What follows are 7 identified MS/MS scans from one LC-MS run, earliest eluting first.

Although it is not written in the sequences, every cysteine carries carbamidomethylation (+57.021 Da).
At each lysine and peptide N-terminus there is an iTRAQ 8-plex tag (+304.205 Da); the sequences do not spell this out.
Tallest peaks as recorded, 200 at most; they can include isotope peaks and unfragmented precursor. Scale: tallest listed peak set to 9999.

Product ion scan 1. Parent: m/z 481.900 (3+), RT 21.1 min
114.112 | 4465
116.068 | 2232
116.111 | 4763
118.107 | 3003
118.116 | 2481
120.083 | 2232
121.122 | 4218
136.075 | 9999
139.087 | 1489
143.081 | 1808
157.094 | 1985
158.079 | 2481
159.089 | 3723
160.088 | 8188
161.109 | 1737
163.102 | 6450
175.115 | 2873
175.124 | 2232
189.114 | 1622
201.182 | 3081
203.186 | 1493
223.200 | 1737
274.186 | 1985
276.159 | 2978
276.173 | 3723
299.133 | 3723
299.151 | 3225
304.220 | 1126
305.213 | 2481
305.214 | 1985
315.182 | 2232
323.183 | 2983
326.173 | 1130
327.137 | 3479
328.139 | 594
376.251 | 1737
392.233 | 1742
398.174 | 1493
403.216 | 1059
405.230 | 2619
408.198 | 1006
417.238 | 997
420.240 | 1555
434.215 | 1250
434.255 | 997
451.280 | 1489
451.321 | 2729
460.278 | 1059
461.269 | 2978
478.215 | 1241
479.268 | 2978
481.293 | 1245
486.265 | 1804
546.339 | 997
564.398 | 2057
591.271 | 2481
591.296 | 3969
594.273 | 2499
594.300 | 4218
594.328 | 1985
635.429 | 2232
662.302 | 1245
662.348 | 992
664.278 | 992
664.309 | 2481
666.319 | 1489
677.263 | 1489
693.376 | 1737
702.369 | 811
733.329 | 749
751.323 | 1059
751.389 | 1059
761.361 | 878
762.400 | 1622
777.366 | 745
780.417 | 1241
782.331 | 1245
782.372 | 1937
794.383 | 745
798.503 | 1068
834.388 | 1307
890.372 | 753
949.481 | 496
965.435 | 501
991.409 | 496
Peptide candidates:
  SSDVSWSDTR	very likely, 90%
Modified residues: only the fixed ones; Share of listed intensity explained: 27%; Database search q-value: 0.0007; Protein's organism: Felis catus
Ions assigned: 276.17 -> y2 +TR; 664.31 -> y5 +WSD; 751.32 -> y6 +S; 965.44 -> y8 +DV; 479.27 -> b2 +SS; 594.30 -> b3 +D; 693.38 -> b4 +V; 780.42 -> b5 +S; 733.33 -> y6-H2O; 461.27 -> b2-H2O; 762.40 -> b5-H2O; 451.28 -> a2; 159.09 -> imm(W); 305.21 -> whole tag; 114.11 -> tag reporter; 116.11 -> tag reporter; 118.11 -> tag reporter; 118.12 -> tag reporter; 121.12 -> tag reporter

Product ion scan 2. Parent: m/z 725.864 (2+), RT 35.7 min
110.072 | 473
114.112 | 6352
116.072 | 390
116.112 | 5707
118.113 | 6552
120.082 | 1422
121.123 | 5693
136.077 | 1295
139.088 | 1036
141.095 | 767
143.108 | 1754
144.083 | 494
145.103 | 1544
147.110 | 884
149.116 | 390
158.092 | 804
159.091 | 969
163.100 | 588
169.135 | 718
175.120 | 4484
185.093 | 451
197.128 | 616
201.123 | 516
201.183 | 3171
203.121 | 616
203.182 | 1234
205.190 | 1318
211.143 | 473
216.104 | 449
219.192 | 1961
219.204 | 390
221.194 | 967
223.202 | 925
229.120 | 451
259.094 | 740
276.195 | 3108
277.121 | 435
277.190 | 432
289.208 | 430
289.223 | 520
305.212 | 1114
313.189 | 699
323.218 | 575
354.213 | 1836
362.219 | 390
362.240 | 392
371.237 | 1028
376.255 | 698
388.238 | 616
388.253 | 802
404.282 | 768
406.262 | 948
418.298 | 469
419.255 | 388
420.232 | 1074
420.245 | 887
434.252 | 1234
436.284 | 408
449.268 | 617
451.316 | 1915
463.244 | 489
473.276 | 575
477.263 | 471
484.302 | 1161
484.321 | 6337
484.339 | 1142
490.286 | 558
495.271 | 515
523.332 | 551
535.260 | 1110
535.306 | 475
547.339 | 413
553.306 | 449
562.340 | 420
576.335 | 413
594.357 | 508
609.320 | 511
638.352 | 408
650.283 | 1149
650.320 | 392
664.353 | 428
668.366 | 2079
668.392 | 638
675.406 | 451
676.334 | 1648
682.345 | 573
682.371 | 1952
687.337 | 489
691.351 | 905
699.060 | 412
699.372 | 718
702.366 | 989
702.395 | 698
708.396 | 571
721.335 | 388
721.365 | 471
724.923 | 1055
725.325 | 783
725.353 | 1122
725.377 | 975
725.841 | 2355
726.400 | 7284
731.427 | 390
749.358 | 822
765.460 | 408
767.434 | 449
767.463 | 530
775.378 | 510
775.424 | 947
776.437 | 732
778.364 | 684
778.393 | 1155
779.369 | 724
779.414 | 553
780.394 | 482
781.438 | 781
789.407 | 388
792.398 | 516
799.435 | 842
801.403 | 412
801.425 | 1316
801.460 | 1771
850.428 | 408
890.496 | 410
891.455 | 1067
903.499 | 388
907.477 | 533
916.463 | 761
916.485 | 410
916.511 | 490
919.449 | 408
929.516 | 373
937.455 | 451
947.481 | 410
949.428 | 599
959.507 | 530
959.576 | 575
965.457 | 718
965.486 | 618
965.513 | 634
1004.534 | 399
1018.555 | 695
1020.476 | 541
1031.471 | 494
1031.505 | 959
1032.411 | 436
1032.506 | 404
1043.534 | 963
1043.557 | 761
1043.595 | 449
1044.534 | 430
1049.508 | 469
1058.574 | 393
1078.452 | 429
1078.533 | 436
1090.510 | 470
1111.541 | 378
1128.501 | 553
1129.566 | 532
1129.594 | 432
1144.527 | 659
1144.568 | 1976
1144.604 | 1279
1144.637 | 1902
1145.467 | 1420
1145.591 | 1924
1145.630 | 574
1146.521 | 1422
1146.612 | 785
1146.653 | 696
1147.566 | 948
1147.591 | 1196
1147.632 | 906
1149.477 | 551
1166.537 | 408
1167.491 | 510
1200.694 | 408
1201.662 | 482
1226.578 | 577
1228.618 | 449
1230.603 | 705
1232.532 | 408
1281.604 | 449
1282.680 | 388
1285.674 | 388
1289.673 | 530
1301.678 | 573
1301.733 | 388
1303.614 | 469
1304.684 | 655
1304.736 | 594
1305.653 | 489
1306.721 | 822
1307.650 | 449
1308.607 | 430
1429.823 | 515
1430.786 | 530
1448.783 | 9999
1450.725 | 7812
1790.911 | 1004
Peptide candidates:
  DDDVPLMWR	very likely, 90%
Modified residues: only the fixed ones; Share of listed intensity explained: 21%; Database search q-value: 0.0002; Protein's organism: Felis catus
Ions assigned: 175.12 -> y1 +R; 702.37 -> y5; 801.46 -> y6 +V; 916.46 -> y7 +D; 1031.51 -> y8 +D; 420.25 -> b1 +D; 535.26 -> b2 +D; 650.28 -> b3 +D; 749.36 -> b4 +V; 959.51 -> b6 +PL; 158.09 -> y1-NH3; 721.37 -> a4; 1450.73 -> parent; 159.09 -> imm(W); 305.21 -> whole tag; 114.11 -> tag reporter; 116.11 -> tag reporter; 118.11 -> tag reporter; 1032.51 -> y8 M+1

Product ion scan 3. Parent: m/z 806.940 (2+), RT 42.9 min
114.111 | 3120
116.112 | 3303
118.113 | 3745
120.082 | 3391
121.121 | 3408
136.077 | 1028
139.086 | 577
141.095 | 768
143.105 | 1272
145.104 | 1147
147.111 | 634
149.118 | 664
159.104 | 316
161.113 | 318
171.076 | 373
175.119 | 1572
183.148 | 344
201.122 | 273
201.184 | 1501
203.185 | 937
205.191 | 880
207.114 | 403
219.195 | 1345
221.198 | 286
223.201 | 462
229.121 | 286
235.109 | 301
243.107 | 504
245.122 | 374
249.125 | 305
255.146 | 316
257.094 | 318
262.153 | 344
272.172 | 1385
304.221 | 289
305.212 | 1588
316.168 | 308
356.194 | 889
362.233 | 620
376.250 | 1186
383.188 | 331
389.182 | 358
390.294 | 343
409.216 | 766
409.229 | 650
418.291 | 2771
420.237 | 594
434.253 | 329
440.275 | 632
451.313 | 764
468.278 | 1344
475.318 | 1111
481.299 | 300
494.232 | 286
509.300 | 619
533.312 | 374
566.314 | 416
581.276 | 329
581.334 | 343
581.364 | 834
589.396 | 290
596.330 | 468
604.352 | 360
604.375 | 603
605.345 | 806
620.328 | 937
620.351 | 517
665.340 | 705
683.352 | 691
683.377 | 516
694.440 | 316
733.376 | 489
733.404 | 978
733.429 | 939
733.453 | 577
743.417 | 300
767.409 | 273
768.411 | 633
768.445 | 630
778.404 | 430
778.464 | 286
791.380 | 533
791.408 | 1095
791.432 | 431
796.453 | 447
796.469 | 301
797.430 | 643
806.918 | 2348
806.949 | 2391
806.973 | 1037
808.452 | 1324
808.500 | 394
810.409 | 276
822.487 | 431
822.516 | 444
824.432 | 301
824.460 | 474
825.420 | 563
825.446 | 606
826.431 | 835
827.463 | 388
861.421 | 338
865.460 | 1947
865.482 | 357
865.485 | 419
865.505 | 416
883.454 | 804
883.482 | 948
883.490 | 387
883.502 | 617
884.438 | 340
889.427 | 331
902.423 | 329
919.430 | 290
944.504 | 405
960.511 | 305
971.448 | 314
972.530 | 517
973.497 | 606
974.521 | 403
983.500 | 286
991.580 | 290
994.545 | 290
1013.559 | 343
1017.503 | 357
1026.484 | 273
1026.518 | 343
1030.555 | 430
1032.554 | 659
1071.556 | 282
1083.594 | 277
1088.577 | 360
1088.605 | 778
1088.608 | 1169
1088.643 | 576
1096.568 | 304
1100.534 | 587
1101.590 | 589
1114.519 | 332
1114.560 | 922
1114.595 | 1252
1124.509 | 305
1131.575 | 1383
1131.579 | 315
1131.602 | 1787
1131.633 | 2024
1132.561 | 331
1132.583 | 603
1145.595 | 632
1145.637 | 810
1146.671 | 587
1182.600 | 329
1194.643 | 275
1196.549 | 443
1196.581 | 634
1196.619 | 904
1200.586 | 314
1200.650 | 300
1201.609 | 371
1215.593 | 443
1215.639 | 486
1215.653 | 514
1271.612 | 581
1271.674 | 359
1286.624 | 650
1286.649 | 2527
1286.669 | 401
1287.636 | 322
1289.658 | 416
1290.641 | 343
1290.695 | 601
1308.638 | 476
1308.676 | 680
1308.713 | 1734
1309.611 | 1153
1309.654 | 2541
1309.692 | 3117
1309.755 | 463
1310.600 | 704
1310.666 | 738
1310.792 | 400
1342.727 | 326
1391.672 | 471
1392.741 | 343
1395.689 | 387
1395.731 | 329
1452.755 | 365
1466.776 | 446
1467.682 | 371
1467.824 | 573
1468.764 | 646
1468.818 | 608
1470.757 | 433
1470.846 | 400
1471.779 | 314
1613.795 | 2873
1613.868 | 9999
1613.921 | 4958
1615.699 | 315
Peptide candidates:
  YLLQPLGDFSR	very likely, 90%
Modified residues: only the fixed ones; Share of listed intensity explained: 16%; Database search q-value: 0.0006; Protein's organism: Felis catus
Ions assigned: 175.12 -> y1 +R; 262.15 -> y2 +S; 409.22 -> y3 +F; 581.28 -> y5 +GD; 791.41 -> y7 +PL; 1032.55 -> y9 +LQ; 1145.64 -> y10 +L; 468.28 -> b1 +Y; 581.36 -> b2 +L; 694.44 -> b3 +L; 822.52 -> b4 +Q; 245.12 -> y2-NH3; 136.08 -> imm(Y); 305.21 -> whole tag; 114.11 -> tag reporter; 116.11 -> tag reporter; 118.11 -> tag reporter; 121.12 -> tag reporter

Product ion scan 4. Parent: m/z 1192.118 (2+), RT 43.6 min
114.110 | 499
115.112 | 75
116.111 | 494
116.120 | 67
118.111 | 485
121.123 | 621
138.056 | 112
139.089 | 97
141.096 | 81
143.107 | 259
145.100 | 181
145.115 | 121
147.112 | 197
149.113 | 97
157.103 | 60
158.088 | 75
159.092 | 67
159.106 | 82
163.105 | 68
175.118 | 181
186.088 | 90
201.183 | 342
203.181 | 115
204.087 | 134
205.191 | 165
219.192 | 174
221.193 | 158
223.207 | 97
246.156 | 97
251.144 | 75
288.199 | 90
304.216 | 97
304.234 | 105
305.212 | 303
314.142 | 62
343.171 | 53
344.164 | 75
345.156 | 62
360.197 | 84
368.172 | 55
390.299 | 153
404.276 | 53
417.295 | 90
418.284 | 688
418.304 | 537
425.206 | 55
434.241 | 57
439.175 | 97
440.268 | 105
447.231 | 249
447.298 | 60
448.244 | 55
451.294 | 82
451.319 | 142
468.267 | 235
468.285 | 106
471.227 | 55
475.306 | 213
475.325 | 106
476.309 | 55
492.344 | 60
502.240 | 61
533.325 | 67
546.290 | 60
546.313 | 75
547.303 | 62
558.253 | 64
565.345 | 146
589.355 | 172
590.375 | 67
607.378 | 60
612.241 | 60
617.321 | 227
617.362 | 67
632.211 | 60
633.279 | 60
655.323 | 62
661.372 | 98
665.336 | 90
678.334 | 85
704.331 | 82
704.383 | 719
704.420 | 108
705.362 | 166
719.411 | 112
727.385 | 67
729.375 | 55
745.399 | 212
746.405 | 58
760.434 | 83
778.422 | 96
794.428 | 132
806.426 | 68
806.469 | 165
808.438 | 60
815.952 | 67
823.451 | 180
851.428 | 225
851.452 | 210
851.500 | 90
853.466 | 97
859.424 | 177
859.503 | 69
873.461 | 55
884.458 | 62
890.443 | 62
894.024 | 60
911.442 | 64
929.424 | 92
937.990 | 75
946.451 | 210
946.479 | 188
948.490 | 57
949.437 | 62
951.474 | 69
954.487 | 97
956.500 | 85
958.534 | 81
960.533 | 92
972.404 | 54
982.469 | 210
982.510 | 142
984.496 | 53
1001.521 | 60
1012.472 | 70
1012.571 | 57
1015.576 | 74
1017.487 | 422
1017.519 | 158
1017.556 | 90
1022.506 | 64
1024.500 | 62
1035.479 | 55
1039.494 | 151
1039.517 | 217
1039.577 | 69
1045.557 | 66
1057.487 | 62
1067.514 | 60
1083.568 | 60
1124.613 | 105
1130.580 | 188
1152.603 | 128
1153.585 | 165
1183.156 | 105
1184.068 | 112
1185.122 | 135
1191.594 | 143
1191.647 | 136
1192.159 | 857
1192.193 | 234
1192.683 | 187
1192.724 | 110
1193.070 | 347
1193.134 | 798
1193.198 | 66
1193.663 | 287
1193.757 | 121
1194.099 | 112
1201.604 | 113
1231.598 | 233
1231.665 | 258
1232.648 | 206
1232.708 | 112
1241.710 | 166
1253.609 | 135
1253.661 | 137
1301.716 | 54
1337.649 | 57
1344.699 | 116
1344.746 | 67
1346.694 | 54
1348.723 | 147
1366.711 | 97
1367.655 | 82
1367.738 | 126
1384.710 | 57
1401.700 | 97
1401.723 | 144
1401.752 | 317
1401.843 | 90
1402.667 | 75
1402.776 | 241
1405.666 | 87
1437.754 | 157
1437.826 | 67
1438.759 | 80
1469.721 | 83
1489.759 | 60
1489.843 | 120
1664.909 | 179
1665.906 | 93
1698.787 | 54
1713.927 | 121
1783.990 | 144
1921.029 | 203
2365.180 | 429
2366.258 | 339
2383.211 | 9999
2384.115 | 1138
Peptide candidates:
  LGNDFMGITLASNQAVSNAR	near certain, 99%
Modified residues: only the fixed ones; Share of listed intensity explained: 21%; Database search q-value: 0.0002; Protein's organism: Felis catus
Ions assigned: 175.12 -> y1 +R; 246.16 -> y2 +A; 360.20 -> y3 +N; 447.23 -> y4 +S; 546.29 -> y5 +V; 745.40 -> y7 +QA; 859.42 -> y8 +N; 946.48 -> y9 +S; 1017.52 -> y10 +A; 1130.58 -> y11 +L; 1344.70 -> y13 +IT; 1401.75 -> y14 +G; 418.30 -> b1 +L; 475.33 -> b2 +G; 589.36 -> b3 +N; 704.38 -> b4 +D; 851.45 -> b5 +F; 982.51 -> b6 +M; 1039.52 -> b7 +G; 1152.60 -> b8 +I; 1253.66 -> b9 +T; 1366.71 -> b10 +L; 1437.75 -> b11 +A; 343.17 -> y3-NH3; 727.39 -> y7-H2O; 1384.71 -> y14-NH3; 946.45 -> y18-NH3++; 1022.51 -> b7-NH3; 1348.72 -> b10-H2O; 390.30 -> a1; 1124.61 -> a8; 305.21 -> whole tag; 114.11 -> tag reporter; 115.11 -> tag reporter; 116.11 -> tag reporter; 116.12 -> tag reporter; 118.11 -> tag reporter; 121.12 -> tag reporter; 746.41 -> y7 M+1; 1438.76 -> b11 M+1

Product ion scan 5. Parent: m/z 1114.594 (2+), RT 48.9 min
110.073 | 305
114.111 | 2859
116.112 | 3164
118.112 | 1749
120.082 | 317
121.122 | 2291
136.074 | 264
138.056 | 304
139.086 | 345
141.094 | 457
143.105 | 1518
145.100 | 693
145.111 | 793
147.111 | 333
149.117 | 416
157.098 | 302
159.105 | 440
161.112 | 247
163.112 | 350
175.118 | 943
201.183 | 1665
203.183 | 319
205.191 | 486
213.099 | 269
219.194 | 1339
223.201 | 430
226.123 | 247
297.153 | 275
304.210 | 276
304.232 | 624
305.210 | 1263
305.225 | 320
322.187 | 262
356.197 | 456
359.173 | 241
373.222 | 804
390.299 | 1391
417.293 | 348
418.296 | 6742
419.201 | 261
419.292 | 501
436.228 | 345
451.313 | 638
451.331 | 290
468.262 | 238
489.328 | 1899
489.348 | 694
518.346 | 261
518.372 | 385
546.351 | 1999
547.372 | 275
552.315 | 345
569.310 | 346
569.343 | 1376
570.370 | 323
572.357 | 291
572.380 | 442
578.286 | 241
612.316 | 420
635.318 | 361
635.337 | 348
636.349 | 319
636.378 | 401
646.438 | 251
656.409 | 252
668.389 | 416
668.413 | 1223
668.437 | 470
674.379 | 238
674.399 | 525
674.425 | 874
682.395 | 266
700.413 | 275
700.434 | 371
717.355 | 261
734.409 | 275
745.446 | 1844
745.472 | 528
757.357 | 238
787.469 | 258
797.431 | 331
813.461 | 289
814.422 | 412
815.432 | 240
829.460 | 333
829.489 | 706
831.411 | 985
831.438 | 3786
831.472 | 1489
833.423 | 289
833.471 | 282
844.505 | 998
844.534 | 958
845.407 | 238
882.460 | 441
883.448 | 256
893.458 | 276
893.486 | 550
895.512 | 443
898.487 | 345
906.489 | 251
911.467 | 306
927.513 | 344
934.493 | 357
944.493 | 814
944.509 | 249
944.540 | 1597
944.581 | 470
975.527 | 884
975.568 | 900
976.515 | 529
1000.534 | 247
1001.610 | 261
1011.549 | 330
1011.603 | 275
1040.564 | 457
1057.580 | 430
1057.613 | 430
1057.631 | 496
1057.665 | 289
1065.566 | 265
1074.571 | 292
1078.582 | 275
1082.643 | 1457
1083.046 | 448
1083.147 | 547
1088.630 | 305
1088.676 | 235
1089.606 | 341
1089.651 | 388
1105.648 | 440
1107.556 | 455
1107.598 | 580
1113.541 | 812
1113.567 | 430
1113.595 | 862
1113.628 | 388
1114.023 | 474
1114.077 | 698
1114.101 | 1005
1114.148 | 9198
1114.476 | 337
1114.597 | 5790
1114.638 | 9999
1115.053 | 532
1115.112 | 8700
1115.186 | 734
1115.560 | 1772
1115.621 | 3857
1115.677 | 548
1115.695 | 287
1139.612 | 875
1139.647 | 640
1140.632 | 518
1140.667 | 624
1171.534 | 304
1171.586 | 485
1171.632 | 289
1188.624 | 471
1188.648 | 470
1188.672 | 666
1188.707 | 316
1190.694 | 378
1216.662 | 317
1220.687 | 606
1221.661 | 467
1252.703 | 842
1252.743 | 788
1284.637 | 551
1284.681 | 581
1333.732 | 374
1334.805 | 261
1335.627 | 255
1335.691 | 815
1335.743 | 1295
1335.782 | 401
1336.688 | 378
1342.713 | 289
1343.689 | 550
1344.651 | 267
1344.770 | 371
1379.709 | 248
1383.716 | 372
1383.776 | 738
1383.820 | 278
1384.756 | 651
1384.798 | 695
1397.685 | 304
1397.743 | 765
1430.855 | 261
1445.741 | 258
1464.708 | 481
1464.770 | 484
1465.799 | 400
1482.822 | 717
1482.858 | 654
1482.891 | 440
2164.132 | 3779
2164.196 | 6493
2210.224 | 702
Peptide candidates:
  LAM[Oxidation]QEFMILPVGAANFR	near certain, 99%
Modified residues: oxidation on M3; Share of listed intensity explained: 25%; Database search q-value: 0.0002; Protein's organism: Felis catus
Ions assigned: 175.12 -> y1 +R; 322.19 -> y2 +F; 436.23 -> y3 +N; 635.32 -> y6 +GAA; 831.44 -> y8 +PV; 944.54 -> y9 +L; 1057.61 -> y10 +I; 1188.65 -> y11 +M; 1335.74 -> y12 +F; 1464.77 -> y13 +E; 418.30 -> b1 +L; 489.33 -> b2 +A; 636.38 -> b3 +M[Oxidation]; 893.49 -> b5 +QE; 1171.59 -> b7 +FM; 1284.68 -> b8 +I; 1397.74 -> b9 +L; 419.20 -> y3-NH3; 717.36 -> y7-NH3; 814.42 -> y8-NH3; 927.51 -> y9-NH3; 1171.63 -> y11-NH3; 1379.71 -> b9-H2O; 390.30 -> a1; 1114.60 -> parent++; 305.21 -> whole tag; 114.11 -> tag reporter; 116.11 -> tag reporter; 118.11 -> tag reporter; 121.12 -> tag reporter; 815.43 -> y8-NH3 M+1

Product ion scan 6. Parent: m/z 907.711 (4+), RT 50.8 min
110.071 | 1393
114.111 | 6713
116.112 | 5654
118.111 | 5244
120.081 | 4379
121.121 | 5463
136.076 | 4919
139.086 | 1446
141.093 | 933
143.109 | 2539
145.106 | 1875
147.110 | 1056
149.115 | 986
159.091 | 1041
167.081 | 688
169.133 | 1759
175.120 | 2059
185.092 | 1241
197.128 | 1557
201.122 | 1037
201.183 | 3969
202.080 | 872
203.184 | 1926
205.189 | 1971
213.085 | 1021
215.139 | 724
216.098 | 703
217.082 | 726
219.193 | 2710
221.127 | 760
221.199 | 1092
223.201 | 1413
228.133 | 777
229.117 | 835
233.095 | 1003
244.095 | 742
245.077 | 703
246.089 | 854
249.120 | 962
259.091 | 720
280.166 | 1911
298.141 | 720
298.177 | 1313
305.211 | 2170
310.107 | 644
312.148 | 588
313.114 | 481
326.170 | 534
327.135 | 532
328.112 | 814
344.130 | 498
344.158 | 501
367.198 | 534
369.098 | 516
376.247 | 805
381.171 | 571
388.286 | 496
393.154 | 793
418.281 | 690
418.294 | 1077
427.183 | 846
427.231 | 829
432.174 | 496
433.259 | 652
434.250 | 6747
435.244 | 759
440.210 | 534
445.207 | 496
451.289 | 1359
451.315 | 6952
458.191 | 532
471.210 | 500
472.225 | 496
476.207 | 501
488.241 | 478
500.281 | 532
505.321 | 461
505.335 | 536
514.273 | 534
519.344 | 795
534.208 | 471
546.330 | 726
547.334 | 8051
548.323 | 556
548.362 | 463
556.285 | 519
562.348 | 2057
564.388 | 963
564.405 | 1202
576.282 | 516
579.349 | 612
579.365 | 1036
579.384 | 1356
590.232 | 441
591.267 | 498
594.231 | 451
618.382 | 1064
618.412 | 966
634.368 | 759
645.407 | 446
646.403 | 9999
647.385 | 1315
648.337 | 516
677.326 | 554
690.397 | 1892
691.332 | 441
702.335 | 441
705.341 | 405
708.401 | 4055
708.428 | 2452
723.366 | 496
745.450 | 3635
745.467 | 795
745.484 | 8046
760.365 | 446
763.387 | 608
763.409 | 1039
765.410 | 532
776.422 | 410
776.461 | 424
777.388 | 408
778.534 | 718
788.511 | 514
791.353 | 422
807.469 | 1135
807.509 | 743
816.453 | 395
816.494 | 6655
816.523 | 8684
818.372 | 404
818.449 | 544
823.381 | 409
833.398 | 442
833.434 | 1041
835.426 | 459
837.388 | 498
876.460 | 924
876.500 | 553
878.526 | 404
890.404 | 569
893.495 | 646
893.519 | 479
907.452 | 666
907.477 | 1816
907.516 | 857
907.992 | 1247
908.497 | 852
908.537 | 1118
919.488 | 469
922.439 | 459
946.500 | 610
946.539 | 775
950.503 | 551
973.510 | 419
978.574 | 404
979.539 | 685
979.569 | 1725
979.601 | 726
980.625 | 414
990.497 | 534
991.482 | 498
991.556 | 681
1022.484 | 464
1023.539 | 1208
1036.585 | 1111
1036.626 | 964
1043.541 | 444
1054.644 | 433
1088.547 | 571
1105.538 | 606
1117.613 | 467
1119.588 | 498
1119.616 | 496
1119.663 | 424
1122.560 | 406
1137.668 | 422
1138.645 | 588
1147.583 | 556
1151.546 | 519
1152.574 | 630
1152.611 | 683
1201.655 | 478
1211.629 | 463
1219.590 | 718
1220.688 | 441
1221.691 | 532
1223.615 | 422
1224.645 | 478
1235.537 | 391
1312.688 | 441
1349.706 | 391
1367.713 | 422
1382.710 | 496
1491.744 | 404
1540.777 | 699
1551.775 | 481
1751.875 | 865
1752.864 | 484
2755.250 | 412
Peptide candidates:
  ELVVAYGTTENSPVTFMNFAEDTVEQK	very likely, 90%
Modified residues: only the fixed ones; Share of listed intensity explained: 41%; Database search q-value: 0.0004; Protein's organism: Felis catus
Ions assigned: 451.32 -> y1 +K; 579.38 -> y2 +Q; 708.43 -> y3 +E; 807.47 -> y4 +V; 1023.54 -> y6 +DT; 1152.61 -> y7 +E; 1223.62 -> y8 +A; 434.25 -> b1 +E; 547.33 -> b2 +L; 646.40 -> b3 +V; 745.48 -> b4 +V; 816.52 -> b5 +A; 979.57 -> b6 +Y; 1036.59 -> b7 +G; 1367.71 -> b10 +TTE; 562.35 -> y2-NH3; 690.40 -> y3-H2O; 1119.62 -> b8-H2O; 1220.69 -> b9-H2O; 1349.71 -> b10-H2O; 1551.78 -> b12-NH3; 519.34 -> a2; 618.41 -> a3; 788.51 -> a5; 393.15 -> internal-FMN; 576.28 -> internal-PVTFM; 136.08 -> imm(Y); 305.21 -> whole tag; 114.11 -> tag reporter; 116.11 -> tag reporter; 118.11 -> tag reporter; 121.12 -> tag reporter; 1221.69 -> b9-H2O M+1

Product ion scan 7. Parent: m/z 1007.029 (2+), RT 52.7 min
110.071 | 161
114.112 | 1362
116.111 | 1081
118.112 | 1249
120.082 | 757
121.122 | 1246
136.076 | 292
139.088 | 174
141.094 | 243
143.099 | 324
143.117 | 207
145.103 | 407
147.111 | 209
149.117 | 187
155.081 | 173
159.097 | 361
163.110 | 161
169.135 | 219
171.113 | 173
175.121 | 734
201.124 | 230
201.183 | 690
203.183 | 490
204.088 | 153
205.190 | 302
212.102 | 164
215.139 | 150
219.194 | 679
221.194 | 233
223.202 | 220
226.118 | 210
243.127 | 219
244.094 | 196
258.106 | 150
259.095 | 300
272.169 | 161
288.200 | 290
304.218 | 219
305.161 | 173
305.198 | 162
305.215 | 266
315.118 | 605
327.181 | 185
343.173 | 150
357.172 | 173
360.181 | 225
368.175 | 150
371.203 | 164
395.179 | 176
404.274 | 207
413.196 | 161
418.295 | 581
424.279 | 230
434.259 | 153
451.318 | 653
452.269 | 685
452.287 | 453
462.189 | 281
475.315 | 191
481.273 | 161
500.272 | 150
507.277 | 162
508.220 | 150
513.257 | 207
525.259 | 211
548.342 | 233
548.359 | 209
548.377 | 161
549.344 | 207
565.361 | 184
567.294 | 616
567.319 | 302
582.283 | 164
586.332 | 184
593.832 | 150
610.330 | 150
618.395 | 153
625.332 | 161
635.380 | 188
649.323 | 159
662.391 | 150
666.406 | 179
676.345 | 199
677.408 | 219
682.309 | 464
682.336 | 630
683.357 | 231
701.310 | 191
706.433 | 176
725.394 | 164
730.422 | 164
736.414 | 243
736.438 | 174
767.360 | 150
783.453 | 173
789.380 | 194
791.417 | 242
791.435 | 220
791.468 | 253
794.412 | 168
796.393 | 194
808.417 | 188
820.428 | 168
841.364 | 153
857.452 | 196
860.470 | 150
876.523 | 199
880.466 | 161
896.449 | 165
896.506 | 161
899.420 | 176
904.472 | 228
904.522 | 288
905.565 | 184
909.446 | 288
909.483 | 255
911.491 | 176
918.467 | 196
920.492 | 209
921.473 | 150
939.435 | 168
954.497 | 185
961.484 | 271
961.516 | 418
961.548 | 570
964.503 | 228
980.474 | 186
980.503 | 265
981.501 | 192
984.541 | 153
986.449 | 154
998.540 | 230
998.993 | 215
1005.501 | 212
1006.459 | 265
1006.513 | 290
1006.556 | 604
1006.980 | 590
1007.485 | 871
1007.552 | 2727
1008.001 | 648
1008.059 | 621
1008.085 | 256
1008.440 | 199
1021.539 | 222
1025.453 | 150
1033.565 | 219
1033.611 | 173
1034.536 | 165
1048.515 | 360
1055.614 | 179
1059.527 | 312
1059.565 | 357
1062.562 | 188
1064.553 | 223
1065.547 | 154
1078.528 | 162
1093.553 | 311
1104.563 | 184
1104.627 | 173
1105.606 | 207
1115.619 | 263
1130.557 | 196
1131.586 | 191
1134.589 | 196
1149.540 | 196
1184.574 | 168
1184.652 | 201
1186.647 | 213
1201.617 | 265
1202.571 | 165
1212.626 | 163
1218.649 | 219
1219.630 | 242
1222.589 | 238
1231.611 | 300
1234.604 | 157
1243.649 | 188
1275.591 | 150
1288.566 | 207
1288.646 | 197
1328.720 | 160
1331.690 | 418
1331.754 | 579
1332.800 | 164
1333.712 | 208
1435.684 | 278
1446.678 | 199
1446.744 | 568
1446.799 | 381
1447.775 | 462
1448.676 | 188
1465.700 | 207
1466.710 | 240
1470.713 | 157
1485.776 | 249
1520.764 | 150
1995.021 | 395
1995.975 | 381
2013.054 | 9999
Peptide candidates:
  FDDLNAIENELIFR	very likely, 90%
Modified residues: only the fixed ones; Share of listed intensity explained: 18%; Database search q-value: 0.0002; Protein's organism: Felis catus
Ions assigned: 175.12 -> y1 +R; 548.36 -> y4 +LIF; 677.41 -> y5 +E; 791.44 -> y6 +N; 920.49 -> y7 +E; 1033.57 -> y8 +I; 1104.63 -> y9 +A; 1218.65 -> y10 +N; 1331.75 -> y11 +L; 1446.74 -> y12 +D; 452.29 -> b1 +F; 567.32 -> b2 +D; 682.34 -> b3 +D; 909.45 -> b5 +LN; 980.50 -> b6 +A; 1465.70 -> b10; 305.16 -> y2-NH3; 1201.62 -> y10-NH3; 1448.68 -> b10-NH3; 424.28 -> a1; 998.54 -> parent-NH3++; 305.22 -> whole tag; 114.11 -> tag reporter; 116.11 -> tag reporter; 118.11 -> tag reporter; 121.12 -> tag reporter; 981.50 -> b6 M+1; 1466.71 -> b10 M+1

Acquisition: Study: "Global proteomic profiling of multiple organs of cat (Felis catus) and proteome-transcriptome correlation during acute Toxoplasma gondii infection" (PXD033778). The sample analysed here came from Felis catus. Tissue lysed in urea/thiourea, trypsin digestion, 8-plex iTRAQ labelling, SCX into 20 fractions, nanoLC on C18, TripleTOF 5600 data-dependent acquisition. Sample details: time: 7 days post-infection. The peptides result from digestion with trypsin. Instrument = TripleTOF 5600.